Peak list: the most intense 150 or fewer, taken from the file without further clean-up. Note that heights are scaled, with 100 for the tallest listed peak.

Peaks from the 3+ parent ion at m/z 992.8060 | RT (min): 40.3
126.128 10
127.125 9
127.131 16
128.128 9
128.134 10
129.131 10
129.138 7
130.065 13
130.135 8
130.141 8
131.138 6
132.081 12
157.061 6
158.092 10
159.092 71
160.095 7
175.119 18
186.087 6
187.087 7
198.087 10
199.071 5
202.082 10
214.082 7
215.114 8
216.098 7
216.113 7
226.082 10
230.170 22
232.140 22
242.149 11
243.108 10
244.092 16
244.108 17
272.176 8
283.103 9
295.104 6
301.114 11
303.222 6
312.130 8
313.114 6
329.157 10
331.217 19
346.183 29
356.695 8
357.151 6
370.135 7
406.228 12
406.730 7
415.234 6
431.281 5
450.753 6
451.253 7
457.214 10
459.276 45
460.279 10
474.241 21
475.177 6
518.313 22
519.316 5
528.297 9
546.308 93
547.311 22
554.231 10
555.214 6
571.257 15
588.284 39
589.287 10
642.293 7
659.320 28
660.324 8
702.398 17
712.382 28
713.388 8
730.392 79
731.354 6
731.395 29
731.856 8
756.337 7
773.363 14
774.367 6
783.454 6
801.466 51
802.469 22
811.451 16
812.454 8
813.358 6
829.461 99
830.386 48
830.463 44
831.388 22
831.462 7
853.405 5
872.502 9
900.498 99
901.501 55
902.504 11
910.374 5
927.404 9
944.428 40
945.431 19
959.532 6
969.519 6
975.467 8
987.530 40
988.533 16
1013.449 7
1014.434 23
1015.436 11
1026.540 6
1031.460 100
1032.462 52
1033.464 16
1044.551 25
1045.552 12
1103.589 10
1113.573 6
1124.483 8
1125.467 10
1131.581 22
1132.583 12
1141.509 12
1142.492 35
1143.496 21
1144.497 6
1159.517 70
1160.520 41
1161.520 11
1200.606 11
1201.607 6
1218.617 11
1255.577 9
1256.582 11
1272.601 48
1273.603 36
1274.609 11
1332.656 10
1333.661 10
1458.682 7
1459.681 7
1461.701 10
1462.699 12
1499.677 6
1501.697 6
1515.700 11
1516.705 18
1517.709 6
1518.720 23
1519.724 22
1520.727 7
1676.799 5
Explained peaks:
175.119 → y1 +R
232.140 → y2 +G
346.183 → y3 +N
474.241 → y4 +Q
588.284 → y5 +N
659.320 → y6 +A
773.363 → y7 +N
830.386 → y8 +G
944.428 → y9 +N
1031.460 → y10 +S
1159.517 → y11 +Q
1272.601 → y12 +L
1458.682 → y13 +W
1515.700 → y14 +G
331.217 → b1 +[TMT6plex]-T
459.276 → b2 +Q
546.308 → b3 +S
730.392 → b5 +PS
829.461 → b6 +V
900.498 → b7 +A
987.530 → b8 +S
1044.551 → b9 +G
1131.581 → b10 +S
1218.617 → b11 +S
1332.656 → b12 +N
1461.701 → b13 +E
1518.720 → b14 +G
158.092 → y1-NH3
215.114 → y2-NH3
329.157 → y3-NH3
457.214 → y4-NH3
571.257 → y5-NH3
642.293 → y6-NH3
756.337 → y7-NH3
813.358 → y8-NH3
927.404 → y9-NH3
1013.449 → y10-H2O
1014.434 → y10-NH3
1141.509 → y11-H2O
1142.492 → y11-NH3
1255.577 → y12-NH3
528.297 → b3-H2O
712.382 → b5-H2O
811.451 → b6-H2O
969.519 → b8-H2O
1026.540 → b9-H2O
1113.573 → b10-H2O
1200.606 → b11-H2O
1501.697 → b14-NH3
303.222 → a1
431.281 → a2
518.313 → a3
702.398 → a5
801.466 → a6
872.502 → a7
959.532 → a8
1103.589 → a10
186.087 → int NA
198.087 → int QS-H2O
202.082 → int SN
216.098 → int QS
216.113 → int GW-CO
226.082 → int NE-H2O
242.149 → int LQ
243.108 → int NQ
244.092 → int NE
244.108 → int GW
283.103 → int NEG-H2O
301.114 → int NEG
357.151 → int NQN
159.092 → immonium W
230.170 → cleaved tag
126.128 → reporter
127.125 → reporter
127.131 → reporter
128.128 → reporter
128.134 → reporter
129.131 → reporter
129.138 → reporter
130.135 → reporter
130.141 → reporter
131.138 → reporter
160.095 → immonium W iso1
460.279 → b2 iso1
519.316 → a3 iso1
547.311 → b3 iso1
589.287 → y5 iso1
660.324 → y6 iso1
713.388 → b5-H2O iso1
731.395 → b5 iso1
774.367 → y7 iso1
802.469 → a6 iso1
812.454 → b6-H2O iso1
830.463 → b6 iso1
831.388 → y8 iso1
831.462 → b6 iso2
901.501 → b7 iso1
902.504 → b7 iso2
945.431 → y9 iso1
988.533 → b8 iso1
1015.436 → y10-NH3 iso1
1032.462 → y10 iso1
1033.464 → y10 iso2
1045.552 → b9 iso1
1132.583 → b10 iso1
1143.496 → y11-NH3 iso1
1144.497 → y11-NH3 iso2
1160.520 → y11 iso1
1161.520 → y11 iso2
1201.607 → b11-H2O iso1
1256.582 → y12-NH3 iso1
1273.603 → y12 iso1
1274.609 → y12 iso2
1333.661 → b12 iso1
1459.681 → y13 iso1
1462.699 → b13 iso1
1516.705 → y14 iso1
1517.709 → y14 iso2
1519.724 → b14 iso1
1520.727 → b14 iso2
Assignment: [TMT6plex]-TQSPSVASGSSNEGWLQSNGNANQNGR [confident]
Modifications: a TMT 6/10/11-plex tag on the N-terminus
Chemical formula: C117[13C]4H191N40[15N]O47
Calculated mass: 2975.3921 Da
Precursor mass error: +1.4 ppm
Bond coverage: 25 of 26
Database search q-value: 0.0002
Measured neutral mass: 2975.396 Da
Order taken from the database: P4-S5

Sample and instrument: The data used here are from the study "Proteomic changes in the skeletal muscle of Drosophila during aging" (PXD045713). Source species: Drosophila melanogaster. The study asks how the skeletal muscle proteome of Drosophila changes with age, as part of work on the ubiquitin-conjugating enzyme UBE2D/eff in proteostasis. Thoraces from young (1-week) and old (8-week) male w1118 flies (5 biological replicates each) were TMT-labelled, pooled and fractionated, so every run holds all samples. Sample conditions: run type: fraction series; strain: w1118; material: thorax (skeletal muscle), male; mixed conditions: age 1 week and 8 weeks; fraction: 10. The protease here was trypsin. Acquisition details: instrument Orbitrap Fusion, fragmentation HCD.